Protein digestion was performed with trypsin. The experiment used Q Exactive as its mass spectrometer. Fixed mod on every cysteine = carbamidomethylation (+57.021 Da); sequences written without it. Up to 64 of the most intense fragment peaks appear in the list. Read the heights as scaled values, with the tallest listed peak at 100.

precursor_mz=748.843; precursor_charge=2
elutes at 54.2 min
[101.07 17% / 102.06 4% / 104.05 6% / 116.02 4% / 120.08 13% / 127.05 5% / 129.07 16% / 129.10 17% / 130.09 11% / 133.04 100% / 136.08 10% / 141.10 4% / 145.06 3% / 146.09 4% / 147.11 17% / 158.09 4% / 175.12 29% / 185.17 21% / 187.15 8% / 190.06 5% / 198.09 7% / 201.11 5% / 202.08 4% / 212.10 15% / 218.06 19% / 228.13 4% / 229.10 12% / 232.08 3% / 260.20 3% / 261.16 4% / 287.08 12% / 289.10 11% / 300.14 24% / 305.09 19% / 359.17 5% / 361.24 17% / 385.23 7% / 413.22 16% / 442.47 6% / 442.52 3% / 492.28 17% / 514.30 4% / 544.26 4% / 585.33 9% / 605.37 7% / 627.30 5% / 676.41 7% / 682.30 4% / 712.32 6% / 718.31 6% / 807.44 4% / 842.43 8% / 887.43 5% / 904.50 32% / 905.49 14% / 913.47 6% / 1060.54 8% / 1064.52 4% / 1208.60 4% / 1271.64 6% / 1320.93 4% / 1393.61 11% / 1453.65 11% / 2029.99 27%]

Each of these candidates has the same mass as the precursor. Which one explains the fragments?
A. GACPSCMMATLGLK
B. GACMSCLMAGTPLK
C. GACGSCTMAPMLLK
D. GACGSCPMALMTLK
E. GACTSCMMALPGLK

GACGSCPMALMTLK (D). The b and y ions that match come to 5 for A, 5 for B, 7 for C, 12 for D and 5 for E.

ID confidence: 0.99
Ion assignments: {"133.04": "imm. C(cam)", "904.50": "y8+", "300.14": "int(PMA)", "305.09": "int(CGS)", "129.10": "y1-H2O+", "361.24": "y3+", "101.07": "a2+", "147.11": "y1+", "492.28": "y4+", "413.22": "int(PMAL)", "129.07": "b2+", "287.08": "int(CGS-H2O)", "289.10": "b3+", "130.09": "y1-NH3+", "605.37": "y5+", "676.41": "y6+", "104.05": "imm. M", "544.26": "int(PMALM)", "1208.60": "y11+", "807.44": "y7+", "1064.52": "y9+", "260.20": "y2+"}